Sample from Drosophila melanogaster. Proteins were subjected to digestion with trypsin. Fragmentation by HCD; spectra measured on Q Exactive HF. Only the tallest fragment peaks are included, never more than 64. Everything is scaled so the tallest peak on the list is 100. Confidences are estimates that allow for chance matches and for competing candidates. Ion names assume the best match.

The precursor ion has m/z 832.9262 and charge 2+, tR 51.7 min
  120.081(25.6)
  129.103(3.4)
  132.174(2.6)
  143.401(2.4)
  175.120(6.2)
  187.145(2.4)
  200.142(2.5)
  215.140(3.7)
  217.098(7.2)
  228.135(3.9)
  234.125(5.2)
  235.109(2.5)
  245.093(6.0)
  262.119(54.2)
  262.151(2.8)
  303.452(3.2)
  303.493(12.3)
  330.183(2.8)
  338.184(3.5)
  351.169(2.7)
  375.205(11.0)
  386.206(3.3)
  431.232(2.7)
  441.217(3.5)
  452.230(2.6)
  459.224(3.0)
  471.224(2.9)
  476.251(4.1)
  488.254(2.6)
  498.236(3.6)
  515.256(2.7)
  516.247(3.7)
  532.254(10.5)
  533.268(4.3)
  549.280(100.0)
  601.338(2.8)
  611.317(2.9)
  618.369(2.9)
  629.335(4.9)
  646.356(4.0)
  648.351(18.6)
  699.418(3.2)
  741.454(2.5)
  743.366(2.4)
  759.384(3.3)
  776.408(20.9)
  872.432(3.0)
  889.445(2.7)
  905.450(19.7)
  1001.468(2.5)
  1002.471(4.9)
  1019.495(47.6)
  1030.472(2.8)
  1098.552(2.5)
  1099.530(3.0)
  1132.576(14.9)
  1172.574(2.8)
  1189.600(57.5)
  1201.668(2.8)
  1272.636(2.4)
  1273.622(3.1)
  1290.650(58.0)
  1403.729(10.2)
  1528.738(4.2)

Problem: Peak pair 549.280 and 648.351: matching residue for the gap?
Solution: The gap equals 99.071 and corresponds to valine (V), which has a residue mass of 99.068.

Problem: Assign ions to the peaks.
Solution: 175.120 [y(1) +R], 338.184 [y(2) +Y], 452.230 [y(3) +N], 549.280 [y(4) +P], 648.351 [y(5) +V], 776.408 [y(6) +Q], 905.450 [y(7) +E], 1019.495 [y(8) +N], 1132.576 [y(9) +L], 1189.600 [y(10) +G], 1290.650 [y(11) +T], 1403.729 [y(12) +L], 759.384 [y(13) 2+ +N], 262.119 [b(2) +FN], 375.205 [b(3) +L], 476.251 [b(4) +T], 533.268 [b(5) +G], 646.356 [b(6) +L], 889.445 [b(8) +NE], 532.254 [y(4)-NH3], 1002.471 [y(8)-NH3], 1172.574 [y(10)-NH3], 1272.636 [y(11)-H2O], 1273.622 [y(11)-NH3], 245.093 [b(2)-NH3], 459.224 [b(4)-NH3], 515.256 [b(5)-H2O], 516.247 [b(5)-NH3], 629.335 [b(6)-NH3], 743.366 [b(7)-NH3], 1098.552 [b(10)-H2O], 234.125 [a(2)], 187.145 [internal LT-CO], 200.142 [internal NL-CO], 215.140 [internal LT], 228.135 [internal NL], 386.206 [internal NLTG], 471.224 [internal NEQV], 120.081 [F immonium]

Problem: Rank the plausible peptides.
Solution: FNLTGLNEQVPNYR (high)

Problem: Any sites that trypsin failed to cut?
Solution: There are none.

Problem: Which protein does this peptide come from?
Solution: Casein kinase II subunit beta (CkIIbeta, P08182), residues 34 to 47; the same sequence is also encoded elsewhere (other genes: 1).